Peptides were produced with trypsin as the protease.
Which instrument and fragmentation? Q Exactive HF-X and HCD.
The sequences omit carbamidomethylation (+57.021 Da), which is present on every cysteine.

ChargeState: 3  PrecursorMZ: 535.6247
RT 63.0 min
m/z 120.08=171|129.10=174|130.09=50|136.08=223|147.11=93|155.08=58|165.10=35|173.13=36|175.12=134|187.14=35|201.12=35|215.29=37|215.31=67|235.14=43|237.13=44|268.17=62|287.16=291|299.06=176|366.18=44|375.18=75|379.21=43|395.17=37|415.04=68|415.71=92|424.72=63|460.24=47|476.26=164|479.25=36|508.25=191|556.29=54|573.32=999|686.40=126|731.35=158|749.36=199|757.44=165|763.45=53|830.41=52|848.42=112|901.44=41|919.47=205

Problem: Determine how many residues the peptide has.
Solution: It contains 16 residues.

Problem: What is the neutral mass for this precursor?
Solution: It comes to 1603.852 Da, via (m/z − 1.00728) × 3.

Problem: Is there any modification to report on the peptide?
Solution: The answer is no.

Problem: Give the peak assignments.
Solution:
y1+	175.12
y4+	476.26
y5+	573.32
y5++	287.16
y6+	686.40
y7+	757.44
b4+	379.21
b5+	508.25
b8+	749.36
b8++	375.18
b9+	848.42
b9++	424.72
b10+	919.47
b10++	460.24
y5-NH3+	556.29
b8-H2O+	731.35
b8-H2O++	366.18
b9-H2O+	830.41
b9-H2O++	415.71
internal-PG	155.08
internal-LPG	268.17
internal-GHAE	395.17

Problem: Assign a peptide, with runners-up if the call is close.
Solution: IGHAEPGSVALPGIMR
Certainty: 0.99
Also possible: -

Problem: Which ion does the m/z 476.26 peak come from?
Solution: It is y4+ at m/z 476.26: the last 4 residues (GIMR), charge 1+.

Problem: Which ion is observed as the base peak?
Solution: The ion at m/z 573.32 is y5+, corresponding to the last 5 residues (PGIMR), charge 1+.

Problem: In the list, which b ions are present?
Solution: b4, b5, b8, b9 and b10.

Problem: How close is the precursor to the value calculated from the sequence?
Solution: m/z (calc) = 535.6241; error = +1.1 ppm.